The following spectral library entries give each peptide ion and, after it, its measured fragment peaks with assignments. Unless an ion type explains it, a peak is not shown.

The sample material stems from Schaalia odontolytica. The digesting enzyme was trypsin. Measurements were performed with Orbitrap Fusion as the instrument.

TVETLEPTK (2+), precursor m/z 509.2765
(147.1127 4) = y_1,
(171.1127 6) = PT-CO internal,
(173.1283 49) = a_2,
(187.1440 3) = TL-CO internal,
(197.1285 3) = TL-H2O internal,
(199.1080 3) = PT internal,
(201.1233 16) = b_2,
(215.1389 7) = TL internal,
(229.1180 3) = y_4-NH3²⁺,
(243.1331 6) = LE internal,
(248.1595 3) = y_2,
(327.2036 2) = y_3-H2O,
(345.2129 36) = y_3,
(456.2459 3) = y_4-H2O,
(474.2567 5) = y_4,
(688.3889 22) = y_6,
(799.4128 12) = y_7-H2O,
(817.4293 100) = y_7,
(916.4977 2) = y_8
Confidence: 99%

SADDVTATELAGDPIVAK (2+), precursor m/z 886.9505
(147.1125 4) = y_1,
(159.0760 10) = b_2,
(218.1492 10) = y_2,
(274.1028 7) = b_3,
(310.2148 4) = PIV internal,
(317.2172 12) = y_3,
(330.1273 3) = DDV internal,
(371.1172 7) = b_4-H2O,
(381.2483 3) = PIVA internal,
(389.1294 34) = b_4,
(460.2037 15) = a_5,
(470.1862 7) = b_5-H2O,
(488.1957 12) = b_5,
(527.3544 90) = y_5,
(571.2329 9) = b_6-H2O,
(589.2464 12) = b_6,
(642.2728 12) = b_7-H2O,
(642.3831 6) = y_6,
(660.2832 5) = b_7,
(699.4034 48) = y_7,
(743.3198 5) = b_8-H2O,
(761.3334 3) = b_8,
(770.4411 47) = y_8,
(872.3611 7) = b_9-H2O,
(883.5240 46) = y_9,
(890.3750 3) = b_9,
(985.4515 5) = b_10-H2O,
(1012.5660 38) = y_10,
(1113.6140 78) = y_11,
(1166.6342 8) = y_12-H2O,
(1184.6504 51) = y_12,
(1267.6863 7) = y_13-H2O,
(1268.6724 9) = y_13-NH3,
(1285.6998 100) = y_13
Confidence: 99%

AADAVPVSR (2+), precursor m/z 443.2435
(143.0814 11) = b_2,
(143.1173 1) = AV-CO internal,
(159.0760 2) = AD-CO internal,
(169.1333 3) = VP-CO internal,
(171.1126 2) = AV internal,
(175.1189 7) = y_1,
(187.0712 5) = AD internal,
(197.1280 4) = VP internal,
(229.6406 2) = y_4²⁺,
(245.1248 2) = y_2-NH3,
(258.1080 25) = b_3,
(262.1501 1) = y_2,
(284.1594 1) = PVS internal,
(286.1395 3) = DAV internal,
(301.1504 6) = a_4,
(329.1449 15) = b_4,
(357.1759 5) = ADAV internal,
(361.2193 1) = y_3,
(383.1917 3) = DAVP internal,
(400.2191 3) = a_5,
(428.2130 1) = b_5,
(440.2624 3) = y_4-H2O,
(441.2469 8) = y_4-NH3,
(458.2719 100) = y_4,
(557.3401 17) = y_5,
(628.3770 24) = y_6,
(725.3894 1) = y_7-H2O,
(743.4039 51) = y_7,
(814.4395 4) = y_8
Confidence: 99%

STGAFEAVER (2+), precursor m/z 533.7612
(120.0807 16) = Imm-F,
(159.0766 2) = TG internal,
(161.0919 15) = a_2,
(171.0762 6) = b_2-H2O,
(175.1190 9) = y_1,
(189.0869 11) = b_2,
(191.1176 4) = AF-CO internal,
(219.1125 2) = AF internal,
(228.0976 17) = b_3-H2O,
(230.1137 3) = TGA internal,
(246.1080 9) = b_3,
(249.1234 2) = FE-CO internal,
(276.1340 1) = GAF internal,
(277.1173 4) = FE internal,
(287.1349 2) = y_2-NH3,
(289.1503 5) = a_4,
(299.1339 3) = b_4-H2O,
(304.1608 4) = y_2,
(317.1448 6) = b_4,
(348.1545 2) = AFE internal,
(403.2299 8) = y_3,
(474.2666 34) = y_4,
(585.3014 5) = y_5-H2O,
(603.3093 49) = y_5,
(733.3560 2) = y_6-NH3,
(750.3776 96) = y_6,
(821.4156 29) = y_7,
(860.4249 2) = y_8-H2O,
(861.4066 2) = y_8-NH3,
(878.4361 100) = y_8,
(979.4860 1) = y_9
Confidence: 99%